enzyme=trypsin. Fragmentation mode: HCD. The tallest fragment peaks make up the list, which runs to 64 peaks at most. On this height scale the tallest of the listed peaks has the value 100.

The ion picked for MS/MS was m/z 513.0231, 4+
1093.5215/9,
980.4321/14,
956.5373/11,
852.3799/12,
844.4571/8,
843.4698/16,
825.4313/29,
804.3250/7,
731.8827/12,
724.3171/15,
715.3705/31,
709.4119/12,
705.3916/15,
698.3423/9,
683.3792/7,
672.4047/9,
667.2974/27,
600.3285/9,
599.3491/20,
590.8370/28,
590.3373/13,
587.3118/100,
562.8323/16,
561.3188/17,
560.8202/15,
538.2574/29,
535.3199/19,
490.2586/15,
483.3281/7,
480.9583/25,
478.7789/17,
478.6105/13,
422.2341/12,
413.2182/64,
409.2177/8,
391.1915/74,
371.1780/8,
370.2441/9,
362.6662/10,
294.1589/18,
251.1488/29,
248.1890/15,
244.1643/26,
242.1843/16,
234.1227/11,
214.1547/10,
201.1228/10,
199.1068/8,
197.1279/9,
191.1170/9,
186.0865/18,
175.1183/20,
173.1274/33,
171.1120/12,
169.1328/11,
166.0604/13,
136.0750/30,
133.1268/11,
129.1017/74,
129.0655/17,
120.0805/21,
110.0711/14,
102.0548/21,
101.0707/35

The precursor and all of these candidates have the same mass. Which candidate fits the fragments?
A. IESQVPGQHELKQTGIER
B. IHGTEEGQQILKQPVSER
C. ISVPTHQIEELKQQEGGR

(B)
b and y ion matches: 1 for A, 22 for B and 2 for C.

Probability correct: 99%
Fragment ions: 175.1183 y1; 391.1915 y3; 490.2586 y4; 587.3118 y5; 294.1589 y5²⁺; 715.3705 y6; 843.4698 y7; 422.2341 y7²⁺; 956.5373 y8; 478.7789 y8²⁺; 535.3199 y9²⁺; 599.3491 y10²⁺; 251.1488 b2; 409.2177 b4; 538.2574 b5; 667.2974 b6; 724.3171 b7; 362.6662 b7²⁺; 852.3799 b8; 980.4321 b9; 1093.5215 b10; 731.8827 b13²⁺; 698.3423 y6-NH3; 590.3373 y10-H2O²⁺; 590.8370 y10-NH3²⁺; 683.3792 y12-NH3²⁺; 169.1328 int. PV-CO; 186.0865 int. GQ; 197.1279 int. PV; 242.1843 int. LK; 370.2441 int. LKQ; 483.3281 int. QILK; 101.0707 Q immonium; 102.0548 E immonium; 110.0711 H immonium